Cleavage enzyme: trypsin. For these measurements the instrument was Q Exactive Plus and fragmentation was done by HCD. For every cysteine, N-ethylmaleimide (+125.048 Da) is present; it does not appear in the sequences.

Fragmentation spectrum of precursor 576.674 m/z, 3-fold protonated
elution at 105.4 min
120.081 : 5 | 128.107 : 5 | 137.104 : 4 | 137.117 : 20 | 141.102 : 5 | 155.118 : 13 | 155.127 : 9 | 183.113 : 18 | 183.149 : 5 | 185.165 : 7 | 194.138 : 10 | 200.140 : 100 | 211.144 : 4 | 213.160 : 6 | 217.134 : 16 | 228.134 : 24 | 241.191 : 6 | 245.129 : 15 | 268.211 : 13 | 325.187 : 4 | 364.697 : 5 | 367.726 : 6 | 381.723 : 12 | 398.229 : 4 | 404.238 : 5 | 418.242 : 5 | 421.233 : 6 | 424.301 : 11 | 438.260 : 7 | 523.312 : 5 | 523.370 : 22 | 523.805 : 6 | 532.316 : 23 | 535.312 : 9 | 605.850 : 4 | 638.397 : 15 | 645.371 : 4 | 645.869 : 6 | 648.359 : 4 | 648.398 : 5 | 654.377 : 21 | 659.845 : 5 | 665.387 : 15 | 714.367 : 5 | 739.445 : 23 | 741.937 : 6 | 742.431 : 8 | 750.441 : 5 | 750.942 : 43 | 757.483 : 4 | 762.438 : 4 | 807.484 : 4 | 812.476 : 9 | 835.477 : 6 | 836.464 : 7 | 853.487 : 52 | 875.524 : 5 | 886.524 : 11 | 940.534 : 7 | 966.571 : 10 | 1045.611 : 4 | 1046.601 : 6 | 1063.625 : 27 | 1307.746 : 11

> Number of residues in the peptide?
It has 16 residues.

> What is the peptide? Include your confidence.
NLGK(+8)PFPLNTDVGVLK(+8) (0.99)

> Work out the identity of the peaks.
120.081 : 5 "immonium F" | 128.107 : 5 "?" | 137.104 : 4 "?" | 137.117 : 20 "y1-H2O" | 141.102 : 5 "?" | 155.118 : 13 "?" | 155.127 : 9 "y1" | 183.113 : 18 "?" | 183.149 : 5 "int(PL-CO)" | 185.165 : 7 "int(VL-CO)" | 194.138 : 10 "int(GK(+8))" | 200.140 : 100 "a2" | 211.144 : 4 "int(PL)" | 213.160 : 6 "int(VL)" | 217.134 : 16 "int(PF-CO)" | 228.134 : 24 "b2" | 241.191 : 6 "?" | 245.129 : 15 "int(PF)" | 268.211 : 13 "y2" | 325.187 : 4 "int(PLN)" | 364.697 : 5 "?" | 367.726 : 6 "?" | 381.723 : 12 "b7^2+" | 398.229 : 4 "?" | 404.238 : 5 "b4-NH3" | 418.242 : 5 "y8-H2O^2+" | 421.233 : 6 "?" | 424.301 : 11 "y4" | 438.260 : 7 "int(GK(+8)PF)" | 523.312 : 5 "y10-H2O^2+" | 523.370 : 22 "y5" | 523.805 : 6 "y10-NH3^2+" | 532.316 : 23 "y10^2+" | 535.312 : 9 "?" | 605.850 : 4 "y11^2+" | 638.397 : 15 "y6" | 645.371 : 4 "y12-H2O^2+" | 645.869 : 6 "y12-NH3^2+" | 648.359 : 4 "b6-NH3" | 648.398 : 5 "?" | 654.377 : 21 "y12^2+" | 659.845 : 5 "?" | 665.387 : 15 "b6" | 714.367 : 5 "?" | 739.445 : 23 "y7" | 741.937 : 6 "y14-H2O^2+" | 742.431 : 8 "y14-NH3^2+" | 750.441 : 5 "?" | 750.942 : 43 "y14^2+" | 757.483 : 4 "?" | 762.438 : 4 "b7" | 807.484 : 4 "y15^2+" | 812.476 : 9 "?" | 835.477 : 6 "y8-H2O" | 836.464 : 7 "y8-NH3" | 853.487 : 52 "y8" | 875.524 : 5 "b8" | 886.524 : 11 "?" | 940.534 : 7 "?" | 966.571 : 10 "y9" | 1045.611 : 4 "y10-H2O" | 1046.601 : 6 "y10-NH3" | 1063.625 : 27 "y10" | 1307.746 : 11 "y12"

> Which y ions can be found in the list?
y1, y2, y4, y5, y6, y7, y8, y9, y10, y11, y12, y14 and y15.

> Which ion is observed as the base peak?
The peak at m/z 200.140 is a2: the first 2 residues (NL), charge 1+, minus CO.

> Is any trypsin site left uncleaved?
No, none.